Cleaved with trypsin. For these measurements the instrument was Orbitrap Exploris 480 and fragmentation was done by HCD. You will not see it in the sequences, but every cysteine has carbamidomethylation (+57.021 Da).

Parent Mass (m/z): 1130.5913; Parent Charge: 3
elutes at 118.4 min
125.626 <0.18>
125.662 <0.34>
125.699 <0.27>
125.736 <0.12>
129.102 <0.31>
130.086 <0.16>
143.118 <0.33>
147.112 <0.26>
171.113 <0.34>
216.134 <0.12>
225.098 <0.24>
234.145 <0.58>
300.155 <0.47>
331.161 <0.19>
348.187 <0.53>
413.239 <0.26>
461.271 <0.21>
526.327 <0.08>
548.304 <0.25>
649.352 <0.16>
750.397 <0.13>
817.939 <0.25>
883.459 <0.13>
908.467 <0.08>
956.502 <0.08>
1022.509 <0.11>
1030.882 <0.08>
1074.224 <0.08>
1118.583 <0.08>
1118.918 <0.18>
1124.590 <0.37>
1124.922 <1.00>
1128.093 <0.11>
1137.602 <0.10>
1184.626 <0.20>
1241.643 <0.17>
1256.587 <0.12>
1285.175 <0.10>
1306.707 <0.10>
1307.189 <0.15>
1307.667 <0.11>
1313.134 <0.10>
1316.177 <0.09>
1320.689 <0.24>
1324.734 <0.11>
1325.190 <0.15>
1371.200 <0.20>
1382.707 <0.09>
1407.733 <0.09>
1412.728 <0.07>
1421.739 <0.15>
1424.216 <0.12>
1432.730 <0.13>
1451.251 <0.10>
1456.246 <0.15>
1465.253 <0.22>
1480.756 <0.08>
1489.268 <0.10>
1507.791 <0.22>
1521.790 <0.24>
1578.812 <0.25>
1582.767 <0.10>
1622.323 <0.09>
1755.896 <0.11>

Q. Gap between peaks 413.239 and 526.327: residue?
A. Observed difference: 113.088. Matching residue: leucine or isoleucine (L/I). Residue mass: 113.084.

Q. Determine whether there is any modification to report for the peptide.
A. No modification to report.

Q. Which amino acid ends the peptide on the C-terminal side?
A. Lysine (K)

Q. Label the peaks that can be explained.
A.
y1	147.112
y2	234.145
y3	348.187
y4	461.271
y5	548.304
y6	649.352
y7	750.397
y9	908.467
y10	1022.509
y15++	817.939
y21++	1137.602
y26++	1432.730
y27++	1489.268
b2	171.113
b3	300.155
b4	413.239
b5	526.327
b16	1755.896
b17++	956.502
b20++	1128.093
b21++	1184.626
b22++	1241.643
b23++	1285.175
b24++	1320.689
b25++	1371.200
b26++	1421.739
b27++	1465.253
b28++	1521.790
b29++	1578.812
b30++	1622.323
y1-H2O	129.102
y1-NH3	130.086
y2-H2O	216.134
y3-NH3	331.161
y24-NH3++	1316.177
y26-NH3++	1424.216
y27-NH3++	1480.756
b26-H2O++	1412.728
b27-H2O++	1456.246
a2	143.118
precursor-H2O+++	1124.590
precursor-NH3+++	1124.922

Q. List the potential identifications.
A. GLEILTDMSRPVQLSDRETLLNSATTSLNSK
Match confidence: 99%
Other candidates: none found

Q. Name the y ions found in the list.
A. y1, y2, y3, y4, y5, y6, y7, y9, y10, y15, y21, y26 and y27.

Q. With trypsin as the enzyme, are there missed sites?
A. 1 missed, following R17.

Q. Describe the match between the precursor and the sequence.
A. Referenced to the computed m/z of 1130.5909, the error is +0.4 ppm.

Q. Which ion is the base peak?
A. At m/z 1124.922: precursor-NH3+++, corresponding to the whole peptide after loss of ammonia.